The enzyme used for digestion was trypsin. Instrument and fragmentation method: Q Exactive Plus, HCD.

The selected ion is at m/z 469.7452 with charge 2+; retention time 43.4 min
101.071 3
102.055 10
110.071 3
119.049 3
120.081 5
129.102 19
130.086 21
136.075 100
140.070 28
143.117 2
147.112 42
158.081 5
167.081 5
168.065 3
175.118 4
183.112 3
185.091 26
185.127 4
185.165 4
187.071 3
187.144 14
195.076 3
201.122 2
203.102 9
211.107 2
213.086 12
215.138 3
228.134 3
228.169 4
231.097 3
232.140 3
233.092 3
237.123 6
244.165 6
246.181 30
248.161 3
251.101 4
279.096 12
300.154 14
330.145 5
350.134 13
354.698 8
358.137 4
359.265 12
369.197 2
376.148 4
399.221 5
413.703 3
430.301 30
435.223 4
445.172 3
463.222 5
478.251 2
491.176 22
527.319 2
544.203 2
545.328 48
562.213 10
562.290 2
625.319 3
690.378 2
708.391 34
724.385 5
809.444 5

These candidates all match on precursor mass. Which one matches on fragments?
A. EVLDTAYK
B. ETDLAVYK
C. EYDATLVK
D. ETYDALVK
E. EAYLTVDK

D: ETYDALVK. b and y ion matches: 2 for A, 5 for B, 4 for C, 9 for D and 2 for E.

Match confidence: 99%
Peaks accounted for: 147.112 (y1) | 246.181 (y2) | 359.265 (y3) | 430.301 (y4) | 545.328 (y5) | 708.391 (y6) | 354.698 (y6²⁺) | 809.444 (y7) | 231.097 (b2) | 129.102 (y1-H2O) | 130.086 (y1-NH3) | 228.169 (y2-H2O) | 527.319 (y5-H2O) | 690.378 (y6-H2O) | 213.086 (b2-H2O) | 376.148 (b3-H2O) | 491.176 (b4-H2O) | 562.213 (b5-H2O) | 102.055 (a1) | 203.102 (a2) | 185.127 (AL internal) | 187.071 (DA internal) | 251.101 (YD-CO internal) | 279.096 (YD internal) | 300.154 (DAL internal) | 350.134 (YDA internal) | 399.221 (DALV internal) | 136.075 (imm. Y)